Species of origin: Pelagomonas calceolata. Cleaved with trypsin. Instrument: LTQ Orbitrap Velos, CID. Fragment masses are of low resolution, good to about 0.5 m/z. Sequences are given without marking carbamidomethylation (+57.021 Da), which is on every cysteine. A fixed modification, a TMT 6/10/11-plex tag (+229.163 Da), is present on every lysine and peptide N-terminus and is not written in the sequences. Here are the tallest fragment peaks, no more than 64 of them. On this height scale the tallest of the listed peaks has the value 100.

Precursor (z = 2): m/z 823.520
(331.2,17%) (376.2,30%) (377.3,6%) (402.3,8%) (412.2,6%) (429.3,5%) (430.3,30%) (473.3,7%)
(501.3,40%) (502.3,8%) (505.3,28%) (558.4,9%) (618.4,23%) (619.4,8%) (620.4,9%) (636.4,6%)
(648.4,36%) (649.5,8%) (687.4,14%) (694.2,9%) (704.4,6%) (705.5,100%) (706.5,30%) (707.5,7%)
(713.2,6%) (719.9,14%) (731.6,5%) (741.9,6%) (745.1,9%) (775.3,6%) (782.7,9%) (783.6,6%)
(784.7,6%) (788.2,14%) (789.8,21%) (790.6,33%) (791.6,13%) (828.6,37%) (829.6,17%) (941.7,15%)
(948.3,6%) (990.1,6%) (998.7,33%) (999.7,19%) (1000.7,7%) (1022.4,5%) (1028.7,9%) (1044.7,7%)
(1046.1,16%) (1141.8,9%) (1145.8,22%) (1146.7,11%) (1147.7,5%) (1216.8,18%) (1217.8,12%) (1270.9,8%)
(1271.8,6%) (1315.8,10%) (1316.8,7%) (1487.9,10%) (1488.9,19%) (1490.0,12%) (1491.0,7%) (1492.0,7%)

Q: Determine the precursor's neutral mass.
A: 1645.025 Da = 2 × (m/z − 1.00728).

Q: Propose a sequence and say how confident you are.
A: TVAFGLPIIEK, probability 0.99

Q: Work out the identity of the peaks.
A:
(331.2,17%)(b1) (376.2,30%)(y1) (377.3,6%)(y1 M+1) (402.3,8%)(a2) (412.2,6%)(b2-H2O) (429.3,5%)(unassigned) (430.3,30%)(b2) (473.3,7%)(a3)
(501.3,40%)(b3) (502.3,8%)(b3 M+1) (505.3,28%)(y2) (558.4,9%)(unassigned) (618.4,23%)(y3) (619.4,8%)(y3 M+1) (620.4,9%)(a4) (636.4,6%)(unassigned)
(648.4,36%)(b4) (649.5,8%)(b4 M+1) (687.4,14%)(b5-H2O) (694.2,9%)(unassigned) (704.4,6%)(unassigned) (705.5,100%)(b5) (706.5,30%)(b5 M+1) (707.5,7%)(unassigned)
(713.2,6%)(unassigned) (719.9,14%)(unassigned) (731.6,5%)(y4) (741.9,6%)(unassigned) (745.1,9%)(unassigned) (775.3,6%)(unassigned) (782.7,9%)(unassigned) (783.6,6%)(unassigned)
(784.7,6%)(unassigned) (788.2,14%)(unassigned) (789.8,21%)(unassigned) (790.6,33%)(a6) (791.6,13%)(unassigned) (828.6,37%)(y5) (829.6,17%)(y5 M+1) (941.7,15%)(y6)
(948.3,6%)(unassigned) (990.1,6%)(unassigned) (998.7,33%)(y7) (999.7,19%)(y7 M+1) (1000.7,7%)(unassigned) (1022.4,5%)(unassigned) (1028.7,9%)(b8) (1044.7,7%)(unassigned)
(1046.1,16%)(unassigned) (1141.8,9%)(b9) (1145.8,22%)(y8) (1146.7,11%)(y8 M+1) (1147.7,5%)(unassigned) (1216.8,18%)(y9) (1217.8,12%)(y9 M+1) (1270.9,8%)(b10)
(1271.8,6%)(b10 M+1) (1315.8,10%)(y10) (1316.8,7%)(y10 M+1) (1487.9,10%)(unassigned) (1488.9,19%)(unassigned) (1490.0,12%)(unassigned) (1491.0,7%)(unassigned) (1492.0,7%)(unassigned)